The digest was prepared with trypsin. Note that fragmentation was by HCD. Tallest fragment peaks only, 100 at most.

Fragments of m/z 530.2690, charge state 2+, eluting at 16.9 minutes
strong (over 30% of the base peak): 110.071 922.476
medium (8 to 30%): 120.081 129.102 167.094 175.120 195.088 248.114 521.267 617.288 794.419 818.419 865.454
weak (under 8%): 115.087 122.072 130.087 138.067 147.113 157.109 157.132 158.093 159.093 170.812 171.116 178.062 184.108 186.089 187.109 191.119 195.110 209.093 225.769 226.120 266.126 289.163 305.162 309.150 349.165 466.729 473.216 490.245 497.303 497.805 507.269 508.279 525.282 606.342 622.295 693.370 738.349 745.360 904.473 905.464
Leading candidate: HGATSVGQFR
Posterior probability: 99%
Other candidates: nothing close
Modifications: none | Calculated mass: 1058.5257 Da | Precursor mass error: -2.2 ppm | Matched intensity: 76% | Order not shown by the fragments: G7-Q8
Marked peaks: 110.071 -> immonium H; 120.081 -> immonium F; 157.109 -> y1-H2O; 158.093 -> y1-NH3; 167.094 -> a2; 175.120 -> y1; 186.089 -> internal GQ; 187.109 -> internal SV; 195.088 -> b2; 248.114 -> b3-H2O; 266.126 -> b3; 305.162 -> y2-NH3; 349.165 -> b4-H2O; 490.245 -> y4-NH3; 507.269 -> y4; 521.267 -> parent-H2O 2+; 606.342 -> y5; 693.370 -> y6; 738.349 -> b8; 794.419 -> y7; 865.454 -> y8; 904.473 -> y9-H2O; 922.476 -> y9